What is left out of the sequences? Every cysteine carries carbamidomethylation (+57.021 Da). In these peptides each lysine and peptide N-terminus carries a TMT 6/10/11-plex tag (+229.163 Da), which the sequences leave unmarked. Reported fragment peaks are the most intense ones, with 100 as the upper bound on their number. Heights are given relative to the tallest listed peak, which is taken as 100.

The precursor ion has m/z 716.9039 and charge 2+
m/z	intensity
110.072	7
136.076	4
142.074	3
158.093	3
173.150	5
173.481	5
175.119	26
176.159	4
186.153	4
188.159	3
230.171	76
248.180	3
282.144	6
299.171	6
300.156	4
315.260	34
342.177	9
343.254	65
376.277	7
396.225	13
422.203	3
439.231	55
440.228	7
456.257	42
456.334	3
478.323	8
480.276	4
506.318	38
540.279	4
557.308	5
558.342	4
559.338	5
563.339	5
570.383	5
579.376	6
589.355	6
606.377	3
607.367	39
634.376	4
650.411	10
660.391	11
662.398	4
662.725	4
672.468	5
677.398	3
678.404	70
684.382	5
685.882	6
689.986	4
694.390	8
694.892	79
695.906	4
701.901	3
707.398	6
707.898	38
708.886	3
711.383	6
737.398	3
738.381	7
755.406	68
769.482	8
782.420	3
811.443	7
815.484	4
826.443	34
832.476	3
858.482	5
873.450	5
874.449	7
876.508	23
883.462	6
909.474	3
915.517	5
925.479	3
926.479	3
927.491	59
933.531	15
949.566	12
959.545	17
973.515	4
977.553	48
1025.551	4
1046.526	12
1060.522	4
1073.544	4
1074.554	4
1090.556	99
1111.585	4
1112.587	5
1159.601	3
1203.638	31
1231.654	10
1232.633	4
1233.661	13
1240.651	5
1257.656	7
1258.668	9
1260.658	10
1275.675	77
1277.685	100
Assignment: LYTAPTTPPSR (very high)
Modifications: only the fixed ones | Molecular formula: C62[13C]4H106N15[15N]O19 | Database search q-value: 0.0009 | Taxon: Chlamydomonas reinhardtii | Neutral mass: 1431.793 Da
Marked peaks:
136.076 Y immonium
158.093 y1-NH3
175.119 y1
230.171 cleaved tag
282.144 internal PPS
300.156 internal PTT
315.260 a1
342.177 y3-NH3
343.254 b1
439.231 y4-NH3
456.257 y4
478.323 a2
506.318 b2
540.279 y5-NH3
557.308 y5
579.376 a3
589.355 b3-H2O
607.367 b3
650.411 a4
660.391 b4-H2O
678.404 b4
707.898 p-H2O++
737.398 y7-H2O
738.381 y7-NH3
755.406 y7
826.443 y8
876.508 b6
909.474 y9-H2O
927.491 y9
959.545 b7-H2O
977.553 b7
1090.556 y10

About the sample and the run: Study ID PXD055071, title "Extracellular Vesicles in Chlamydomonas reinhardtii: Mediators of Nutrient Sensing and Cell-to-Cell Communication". This sample is of Chlamydomonas reinhardtii origin. Recorded for this sample: material: extracellular vesicles from culture medium. Digestion was done with trypsin. Data were collected with HCD fragmentation on Orbitrap Fusion.